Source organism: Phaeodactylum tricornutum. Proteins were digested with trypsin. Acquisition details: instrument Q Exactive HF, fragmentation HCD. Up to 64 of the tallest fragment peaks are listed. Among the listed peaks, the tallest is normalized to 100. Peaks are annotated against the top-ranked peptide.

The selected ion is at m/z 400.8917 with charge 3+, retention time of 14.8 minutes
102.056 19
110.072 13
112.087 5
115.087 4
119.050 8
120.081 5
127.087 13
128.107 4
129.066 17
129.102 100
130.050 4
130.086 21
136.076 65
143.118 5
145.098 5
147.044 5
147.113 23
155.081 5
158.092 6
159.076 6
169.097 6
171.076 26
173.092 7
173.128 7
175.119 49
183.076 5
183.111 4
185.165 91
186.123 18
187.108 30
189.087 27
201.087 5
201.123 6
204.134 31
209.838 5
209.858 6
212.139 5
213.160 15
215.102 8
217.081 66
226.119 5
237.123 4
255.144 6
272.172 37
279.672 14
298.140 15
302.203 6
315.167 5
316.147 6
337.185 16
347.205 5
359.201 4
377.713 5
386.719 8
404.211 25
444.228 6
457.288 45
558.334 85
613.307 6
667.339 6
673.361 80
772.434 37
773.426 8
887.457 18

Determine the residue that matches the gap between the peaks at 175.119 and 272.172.
With a residue mass of 97.053, proline (P) matches the gap of 97.053.

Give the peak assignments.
[(175.119, "y1"), (272.172, "y2"), (457.288, "y4"), (558.334, "y5"), (279.672, "y5^2+"), (673.361, "y6"), (337.185, "y6^2+"), (772.434, "y7"), (386.719, "y7^2+"), (887.457, "y8"), (444.228, "y8^2+"), (213.160, "b2"), (158.092, "y1-NH3"), (255.144, "y2-NH3"), (377.713, "y7-H2O^2+"), (185.165, "a2"), (159.076, "int. TG"), (173.128, "int. VT-CO"), (183.111, "int. VT-H2O"), (186.123, "int. GK"), (187.108, "int. DV-CO"), (189.087, "int. TD-CO"), (201.123, "int. VT"), (215.102, "int. DV"), (217.081, "int. TD"), (112.087, "R-NH3 immonium")]

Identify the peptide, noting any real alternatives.
LVTDVDTGKPR
Reliability: 99%
Other possibilities: none in contention